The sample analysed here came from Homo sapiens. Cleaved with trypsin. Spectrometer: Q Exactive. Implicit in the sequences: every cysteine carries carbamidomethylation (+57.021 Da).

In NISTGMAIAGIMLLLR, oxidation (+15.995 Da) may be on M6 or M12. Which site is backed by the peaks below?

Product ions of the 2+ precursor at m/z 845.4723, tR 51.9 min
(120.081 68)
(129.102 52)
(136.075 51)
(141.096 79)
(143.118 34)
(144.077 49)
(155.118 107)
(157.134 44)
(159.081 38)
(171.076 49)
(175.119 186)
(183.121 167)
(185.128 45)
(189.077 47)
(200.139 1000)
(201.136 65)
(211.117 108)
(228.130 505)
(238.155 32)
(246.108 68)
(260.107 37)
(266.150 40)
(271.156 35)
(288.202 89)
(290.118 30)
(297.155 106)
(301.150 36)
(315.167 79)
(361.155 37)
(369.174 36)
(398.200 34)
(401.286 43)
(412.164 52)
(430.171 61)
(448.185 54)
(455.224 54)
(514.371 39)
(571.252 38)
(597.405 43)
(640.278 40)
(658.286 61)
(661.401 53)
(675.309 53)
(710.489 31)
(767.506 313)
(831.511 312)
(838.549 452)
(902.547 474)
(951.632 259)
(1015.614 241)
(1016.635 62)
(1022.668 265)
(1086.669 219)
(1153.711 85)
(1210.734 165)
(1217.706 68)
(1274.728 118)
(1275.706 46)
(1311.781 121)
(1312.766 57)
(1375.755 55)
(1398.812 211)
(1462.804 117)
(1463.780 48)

Checked against y7+ at 831.511, y8+ at 902.547 and y9+ at 1015.614: M12 fits, no fit for M6. The location is M12: NISTGMAIAGIM(ox)LLLR.

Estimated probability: 99%
Peak identities:
mz,ion
175.119,y1+
288.202,y2+
401.286,y3+
514.371,y4+
661.401,y5+
831.511,y7+
902.547,y8+
1015.614,y9+
1086.669,y10+
1217.706,y11+
1274.728,y12+
1375.755,y13+
1462.804,y14+
228.130,b2+
315.167,b3+
675.309,b7+
597.405,y5-CH4SO+
710.489,y6-CH4SO+
767.506,y7-CH4SO+
838.549,y8-CH4SO+
951.632,y9-CH4SO+
1022.668,y10-CH4SO+
1153.711,y11-CH4SO+
1210.734,y12-CH4SO+
1311.781,y13-CH4SO+
1398.812,y14-CH4SO+
297.155,b3-H2O+
398.200,b4-H2O+
455.224,b5-H2O+
658.286,b7-NH3+
200.139,a2+
157.134,int AI-CO
185.128,int AI
246.108,int STG
260.107,int GMA
290.118,int TGM
361.155,int TGMA